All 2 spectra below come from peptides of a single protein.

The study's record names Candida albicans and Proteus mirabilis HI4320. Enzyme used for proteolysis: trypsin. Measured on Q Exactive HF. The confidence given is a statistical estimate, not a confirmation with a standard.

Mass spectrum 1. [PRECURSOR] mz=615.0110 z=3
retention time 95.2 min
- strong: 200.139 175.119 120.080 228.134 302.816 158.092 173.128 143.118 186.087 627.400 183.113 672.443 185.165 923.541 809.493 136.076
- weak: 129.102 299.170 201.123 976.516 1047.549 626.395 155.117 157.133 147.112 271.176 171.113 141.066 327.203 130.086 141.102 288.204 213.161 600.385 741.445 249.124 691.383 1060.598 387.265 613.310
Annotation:
y(1) +R	175.12
y(2) +I	288.20
y(3) +V	387.27
y(6) +SVV	672.44
y(7) +H	809.49
y(8) +N	923.54
y(9) +H	1060.60
b(2) +NL	228.13
b(3) +V	327.20
y(1)-NH3	158.09
y(2)-NH3	271.18
a(2)	200.14
internal LV-CO	185.17
internal LV	213.16
Best candidate: NLVLDIDHNHSVVVIR (99%)

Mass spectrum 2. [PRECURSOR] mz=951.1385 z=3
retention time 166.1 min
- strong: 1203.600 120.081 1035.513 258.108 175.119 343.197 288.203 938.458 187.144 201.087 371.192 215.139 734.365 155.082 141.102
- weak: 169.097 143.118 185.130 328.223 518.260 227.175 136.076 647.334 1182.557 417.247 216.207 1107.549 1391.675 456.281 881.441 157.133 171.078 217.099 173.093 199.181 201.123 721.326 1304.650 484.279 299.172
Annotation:
y(1) +R	175.12
y(2) +L	288.20
y(3) +E	417.25
y(5) +TE	647.33
y(6) +S	734.37
y(7) +F	881.44
y(8) +G	938.46
y(9) +P	1035.51
y(9)++	518.26
y(11) +PA	1203.60
y(12) +T	1304.65
y(13) +S	1391.68
b(2) +AE	201.09
b(3) +G	258.11
b(4) +I	371.19
b(5) +L	484.28
b(13)-H2O	1182.56
a(2)	173.09
a(4)	343.20
a(5)	456.28
internal PA-CO	141.10
internal PG	155.08
internal IA-CO	157.13
internal PA	169.10
internal IA	185.13
internal TI-CO	187.14
internal IL-CO	199.18
internal SI	201.12
internal TI	215.14
internal IL	227.18
immonium F	120.08
Best candidate: AEGILGSIAGDDTIFSTPAPGFSTEELR (99%)

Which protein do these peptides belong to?
Arginine repressor (argR, B4F2A0, Proteus mirabilis).

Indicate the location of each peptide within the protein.
NLVLDIDHNHSVVVIR (84-99), AEGILGSIAGDDTIFSTPAPGFSTEELR (118-145).

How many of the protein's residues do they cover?
The covered part amounts to 44 of 156 residues (28%).